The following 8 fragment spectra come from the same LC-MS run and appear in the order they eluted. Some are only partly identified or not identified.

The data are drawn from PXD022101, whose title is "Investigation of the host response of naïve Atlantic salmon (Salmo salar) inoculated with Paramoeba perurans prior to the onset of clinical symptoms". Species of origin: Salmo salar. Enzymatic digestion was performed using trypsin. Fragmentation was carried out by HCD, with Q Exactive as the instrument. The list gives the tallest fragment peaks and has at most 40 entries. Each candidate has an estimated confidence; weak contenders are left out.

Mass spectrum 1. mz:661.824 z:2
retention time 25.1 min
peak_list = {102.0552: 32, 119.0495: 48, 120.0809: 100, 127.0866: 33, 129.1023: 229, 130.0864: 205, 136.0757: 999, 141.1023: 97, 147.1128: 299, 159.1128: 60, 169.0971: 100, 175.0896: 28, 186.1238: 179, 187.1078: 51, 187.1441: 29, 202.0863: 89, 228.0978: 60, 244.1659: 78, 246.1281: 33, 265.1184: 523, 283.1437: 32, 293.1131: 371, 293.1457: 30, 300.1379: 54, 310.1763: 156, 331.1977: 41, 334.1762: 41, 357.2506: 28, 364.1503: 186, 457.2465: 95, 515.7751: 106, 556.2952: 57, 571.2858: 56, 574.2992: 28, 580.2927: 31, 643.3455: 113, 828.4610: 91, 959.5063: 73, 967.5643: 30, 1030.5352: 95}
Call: YEAMK(cam)SVFYK (leaning, 75%); something else (doubtful, 25%)
Ion assignments:
* 102.06 = imm(E)
* 120.08 = imm(F)
* 129.10 = y1-H2O
* 130.09 = y1-NH3
* 136.08 = imm(Y)
* 147.11 = y1
* 159.11 = SV-CO internal
* 169.10 = SV-H2O internal
* 187.11 = SV internal
* 265.12 = a2
* 293.11 = b2
* 310.18 = y2
* 334.18 = SVF internal
* 364.15 = b3
* 457.25 = y3
* 515.78 = y8++
* 571.29 = y9-H2O++
* 580.29 = y9++
* 643.35 = y5
* 828.46 = y6
* 959.51 = y7
* 1030.54 = y8

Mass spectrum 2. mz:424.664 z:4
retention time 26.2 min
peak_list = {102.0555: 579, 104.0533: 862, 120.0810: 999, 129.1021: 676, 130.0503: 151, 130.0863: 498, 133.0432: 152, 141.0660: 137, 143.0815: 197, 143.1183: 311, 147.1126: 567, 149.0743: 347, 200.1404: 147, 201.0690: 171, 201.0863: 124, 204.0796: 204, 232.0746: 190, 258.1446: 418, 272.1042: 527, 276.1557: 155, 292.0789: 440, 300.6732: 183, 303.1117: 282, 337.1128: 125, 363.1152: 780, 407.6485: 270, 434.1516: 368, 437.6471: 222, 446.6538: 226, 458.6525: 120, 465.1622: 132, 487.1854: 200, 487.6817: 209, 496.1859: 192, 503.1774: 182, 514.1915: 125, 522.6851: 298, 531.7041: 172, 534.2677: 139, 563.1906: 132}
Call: MC(cam)AAEAAVSDDNFEK plus a calcium ion in place of two protons (+37.947 Da), site not determined (fairly confident, 90%)
Ion assignments:
* 102.06 = imm(E)
* 104.05 = imm(M)
* 120.08 = imm(F)
* 129.10 = y1-H2O
* 130.09 = y1-NH3
* 133.04 = imm(C(cam))
* 143.08 = AA internal
* 147.11 = y1
* 201.09 = AE internal
* 204.08 = C(cam)A-CO internal
* 232.07 = C(cam)A internal
* 258.14 = y2-H2O
* 276.16 = y2
* 292.08 = b2
* 303.11 = C(cam)AA internal
* 337.11 = y5-NH3++
* 363.12 = b3
* 434.15 = b4
* 437.65 = y7-H2O++
* 446.65 = y7++
* 487.19 = y8-H2O++
* 496.19 = y8++
* 531.70 = y9++
* 563.19 = b5

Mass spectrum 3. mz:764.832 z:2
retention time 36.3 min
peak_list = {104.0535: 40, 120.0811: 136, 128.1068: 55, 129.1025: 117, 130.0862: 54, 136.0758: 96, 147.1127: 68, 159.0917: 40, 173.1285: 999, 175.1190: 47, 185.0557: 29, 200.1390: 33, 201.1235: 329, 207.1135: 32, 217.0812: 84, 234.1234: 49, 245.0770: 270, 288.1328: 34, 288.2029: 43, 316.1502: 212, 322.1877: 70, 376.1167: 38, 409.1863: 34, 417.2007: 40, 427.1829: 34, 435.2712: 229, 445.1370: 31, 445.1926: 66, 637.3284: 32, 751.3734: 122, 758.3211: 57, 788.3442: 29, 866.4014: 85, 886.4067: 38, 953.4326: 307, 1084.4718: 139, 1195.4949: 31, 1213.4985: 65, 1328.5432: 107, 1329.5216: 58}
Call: SIDEMSDNSDLRF (confident, 99%)
Backbone bonds with an ion: 9 of 12
Ion assignments:
* 104.05 = imm(M)
* 120.08 = imm(F)
* 173.13 = a2
* 201.12 = b2
* 217.08 = DE-CO internal
* 245.08 = DE internal
* 316.15 = b3
* 322.19 = y2
* 376.12 = DEM internal
* 417.20 = a4
* 427.18 = b4-H2O
* 435.27 = y3
* 445.19 = b4
* 637.33 = y5
* 751.37 = y6
* 866.40 = y7
* 953.43 = y8
* 1084.47 = y9
* 1195.49 = y10-H2O
* 1328.54 = y11

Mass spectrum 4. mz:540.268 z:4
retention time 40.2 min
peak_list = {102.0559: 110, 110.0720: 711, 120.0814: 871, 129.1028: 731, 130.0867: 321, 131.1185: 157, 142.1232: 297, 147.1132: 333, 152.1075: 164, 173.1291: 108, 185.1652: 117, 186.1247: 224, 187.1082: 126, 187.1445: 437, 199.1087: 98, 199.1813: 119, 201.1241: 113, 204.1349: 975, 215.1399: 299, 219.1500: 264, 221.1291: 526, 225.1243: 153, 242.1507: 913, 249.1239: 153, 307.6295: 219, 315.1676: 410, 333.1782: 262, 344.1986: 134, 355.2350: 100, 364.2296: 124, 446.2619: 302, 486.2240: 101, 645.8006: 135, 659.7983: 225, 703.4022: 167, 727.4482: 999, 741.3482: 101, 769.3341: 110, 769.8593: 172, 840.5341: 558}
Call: LTFVDTPTIYEHGSIIEGK + a potassium ion in place of a proton (+37.956 Da) (site open) (tentative, 40%); something else (tentative, 60%)
Ion assignments:
* 102.06 = imm(E)
* 110.07 = imm(H)
* 120.08 = imm(F)
* 129.10 = y1-H2O
* 130.09 = y1-NH3
* 147.11 = y1
* 173.13 = SI-CO internal
* 186.12 = y2-H2O
* 187.11 = y2-NH3
* 187.14 = a2
* 199.11 = TP internal
* 201.12 = SI internal
* 204.13 = y2
* 215.14 = b2
* 221.13 = TF-CO internal
* 249.12 = TF internal
* 315.17 = y3-H2O
* 333.18 = y3
* 344.20 = b3-H2O
* 446.26 = y4
* 703.40 = y7

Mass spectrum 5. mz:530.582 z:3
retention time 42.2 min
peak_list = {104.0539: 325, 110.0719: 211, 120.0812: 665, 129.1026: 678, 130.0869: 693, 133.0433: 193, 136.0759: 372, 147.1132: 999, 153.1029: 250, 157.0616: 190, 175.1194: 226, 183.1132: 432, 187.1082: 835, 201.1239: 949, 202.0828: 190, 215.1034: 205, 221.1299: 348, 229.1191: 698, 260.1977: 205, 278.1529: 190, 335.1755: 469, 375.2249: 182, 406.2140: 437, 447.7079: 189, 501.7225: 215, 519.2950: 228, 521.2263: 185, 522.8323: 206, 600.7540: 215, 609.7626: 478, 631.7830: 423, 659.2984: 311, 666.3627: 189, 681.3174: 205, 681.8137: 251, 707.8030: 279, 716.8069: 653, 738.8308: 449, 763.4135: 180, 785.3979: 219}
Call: IDVSEC(cam)TPFLAGMK with a sodium ion in place of a proton (+21.982 Da) (unlocalised) (fairly confident, 90%)
Ion assignments:
* 104.05 = imm(M)
* 120.08 = imm(F)
* 129.10 = y1-H2O
* 130.09 = y1-NH3
* 133.04 = imm(C(cam))
* 147.11 = y1
* 187.11 = VS internal
* 201.12 = a2
* 215.10 = DV internal
* 229.12 = b2
* 278.15 = y2
* 335.18 = y3
* 406.21 = y4
* 519.30 = y5
* 631.78 = y11++
* 666.36 = y6
* 681.32 = y12++
* 681.81 = y12++ 13C
* 738.83 = y13++
* 763.41 = y7

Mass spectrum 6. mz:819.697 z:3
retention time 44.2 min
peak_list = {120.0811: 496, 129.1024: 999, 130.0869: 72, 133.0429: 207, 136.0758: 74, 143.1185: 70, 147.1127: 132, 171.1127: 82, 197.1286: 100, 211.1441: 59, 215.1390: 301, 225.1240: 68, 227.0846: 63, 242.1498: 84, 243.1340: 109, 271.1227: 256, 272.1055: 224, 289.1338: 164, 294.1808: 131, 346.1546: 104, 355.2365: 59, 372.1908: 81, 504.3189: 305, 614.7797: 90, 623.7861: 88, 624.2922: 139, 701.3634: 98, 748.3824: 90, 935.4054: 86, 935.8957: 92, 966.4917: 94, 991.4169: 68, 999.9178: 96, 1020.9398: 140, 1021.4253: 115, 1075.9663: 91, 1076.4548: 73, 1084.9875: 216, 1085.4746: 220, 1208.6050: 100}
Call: C(cam)KGLEMDAVAVTEEGQPYFFK with a calcium ion in place of two protons (+37.947 Da); the site is not settled (tentative, 40%); something else (tentative, 60%)
Ion assignments:
* 120.08 = imm(F)
* 129.10 = y1-H2O
* 130.09 = y1-NH3
* 133.04 = a1
* 136.08 = imm(Y)
* 143.12 = GL-CO internal
* 147.11 = y1
* 171.11 = GL internal
* 215.14 = LE-CO internal
* 225.12 = LE-H2O internal
* 242.15 = AVA internal
* 243.13 = LE internal
* 271.12 = b2-H2O
* 272.11 = b2-NH3
* 289.13 = b2
* 294.18 = y2
* 346.15 = b3
* 701.36 = y5
* 935.41 = y16++
* 991.42 = y17-NH3++
* 999.92 = y17++
* 1075.97 = y19-H2O++
* 1076.45 = y19-NH3++
* 1084.99 = y19++

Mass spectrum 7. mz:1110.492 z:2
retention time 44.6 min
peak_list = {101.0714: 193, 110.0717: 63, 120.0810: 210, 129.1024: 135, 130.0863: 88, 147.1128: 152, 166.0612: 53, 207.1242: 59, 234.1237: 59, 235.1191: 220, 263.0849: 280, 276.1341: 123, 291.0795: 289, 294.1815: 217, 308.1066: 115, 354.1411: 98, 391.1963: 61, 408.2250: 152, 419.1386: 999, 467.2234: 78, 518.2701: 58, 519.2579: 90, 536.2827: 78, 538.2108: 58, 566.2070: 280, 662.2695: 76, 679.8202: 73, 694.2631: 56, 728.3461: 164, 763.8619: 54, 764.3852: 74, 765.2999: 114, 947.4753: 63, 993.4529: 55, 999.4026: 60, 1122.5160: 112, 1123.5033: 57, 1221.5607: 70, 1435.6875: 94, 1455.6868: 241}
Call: C(pyrocam)FQFQAPHVENDEVQNFK (leaning, 75%); something else (doubtful, 25%)
Ion assignments:
* 101.07 = imm(Q)
* 110.07 = imm(H)
* 120.08 = imm(F)
* 129.10 = y1-H2O
* 130.09 = y1-NH3
* 147.11 = y1
* 207.12 = PH-CO internal
* 235.12 = PH internal
* 263.08 = a2
* 276.13 = FQ internal
* 291.08 = b2
* 294.18 = y2
* 391.20 = y3-NH3
* 408.23 = y3
* 419.14 = b3
* 518.27 = y4-H2O
* 519.26 = y4-NH3
* 536.28 = y4
* 538.21 = a4
* 566.21 = b4
* 679.82 = y11++
* 694.26 = b5
* 728.35 = y12++
* 763.86 = y13++
* 764.39 = y6
* 765.30 = b6
* 993.45 = y8
* 999.40 = b8
* 1122.52 = y9
* 1221.56 = y10
* 1455.69 = y12

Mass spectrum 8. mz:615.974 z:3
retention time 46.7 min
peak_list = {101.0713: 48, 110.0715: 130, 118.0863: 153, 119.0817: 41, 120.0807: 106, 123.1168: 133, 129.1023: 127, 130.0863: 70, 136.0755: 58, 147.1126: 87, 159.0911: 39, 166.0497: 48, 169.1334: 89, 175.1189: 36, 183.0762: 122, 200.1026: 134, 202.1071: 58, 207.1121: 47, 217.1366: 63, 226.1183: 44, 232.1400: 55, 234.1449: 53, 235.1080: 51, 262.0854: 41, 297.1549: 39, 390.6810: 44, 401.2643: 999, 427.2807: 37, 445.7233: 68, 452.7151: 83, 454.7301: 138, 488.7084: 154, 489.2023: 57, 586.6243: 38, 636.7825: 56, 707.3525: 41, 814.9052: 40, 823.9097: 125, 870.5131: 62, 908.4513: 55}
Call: AQSFIYIDPAQIVQSK with a calcium ion in place of two protons (+37.947 Da); the site is not settled (tentative, 40%); something else (tentative, 60%)
Ion assignments:
* 101.07 = imm(Q)
* 120.08 = imm(F)
* 129.10 = y1-H2O
* 130.09 = y1-NH3
* 136.08 = imm(Y)
* 147.11 = y1
* 183.08 = b2-NH3
* 200.10 = b2
* 234.14 = y2
* 297.15 = PAQ internal
* 814.91 = y14-H2O++
* 823.91 = y14++
* 870.51 = y8